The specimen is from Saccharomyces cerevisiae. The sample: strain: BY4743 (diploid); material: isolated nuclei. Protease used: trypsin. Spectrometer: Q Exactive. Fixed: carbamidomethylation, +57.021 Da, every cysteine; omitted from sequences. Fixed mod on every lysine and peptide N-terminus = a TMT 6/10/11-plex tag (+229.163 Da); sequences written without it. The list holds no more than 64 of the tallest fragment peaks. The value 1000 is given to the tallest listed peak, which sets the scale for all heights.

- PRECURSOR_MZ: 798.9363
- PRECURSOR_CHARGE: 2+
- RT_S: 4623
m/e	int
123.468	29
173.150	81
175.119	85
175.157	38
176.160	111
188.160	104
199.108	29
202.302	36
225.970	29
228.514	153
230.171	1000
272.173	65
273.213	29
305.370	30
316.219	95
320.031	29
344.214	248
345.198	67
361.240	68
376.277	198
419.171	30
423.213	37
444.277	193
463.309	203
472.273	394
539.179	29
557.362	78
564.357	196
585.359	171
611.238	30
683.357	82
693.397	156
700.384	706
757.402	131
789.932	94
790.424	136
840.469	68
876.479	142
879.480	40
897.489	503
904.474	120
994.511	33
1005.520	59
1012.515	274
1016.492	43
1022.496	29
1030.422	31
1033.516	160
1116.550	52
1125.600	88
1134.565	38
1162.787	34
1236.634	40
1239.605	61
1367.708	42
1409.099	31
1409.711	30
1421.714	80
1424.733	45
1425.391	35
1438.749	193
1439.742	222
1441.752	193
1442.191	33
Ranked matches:
1. NQLDGFETSK - near certain, 99%
Mass error: +1.2 ppm; Share of listed intensity explained: 73%; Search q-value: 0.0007; Protein match: 26S proteasome regulatory subunit 8 homolog (RPT6, Q01939); Taxon: Saccharomyces cerevisiae; Measured neutral mass: 1595.858 Da; Specificity: one end was not made by the enzyme; Order taken from the database: none
Ions assigned:
230.171 → tag ion
316.219 → a1
344.214 → b1
376.277 → y1
444.277 → a2
463.309 → y2
472.273 → b2
557.362 → a3
564.357 → y3
585.359 → b3
683.357 → b4-NH3
693.397 → y4
700.384 → b4
757.402 → b5
789.932 → prec-H2O++
790.424 → prec-NH3++
840.469 → y5
876.479 → a6
879.480 → y6-H2O
897.489 → y6
904.474 → b6
994.511 → y7-H2O
1005.520 → a7
1012.515 → y7
1016.492 → b7-NH3
1033.516 → b7
1116.550 → b8-H2O
1125.600 → y8
1134.565 → b8
1236.634 → y9-NH3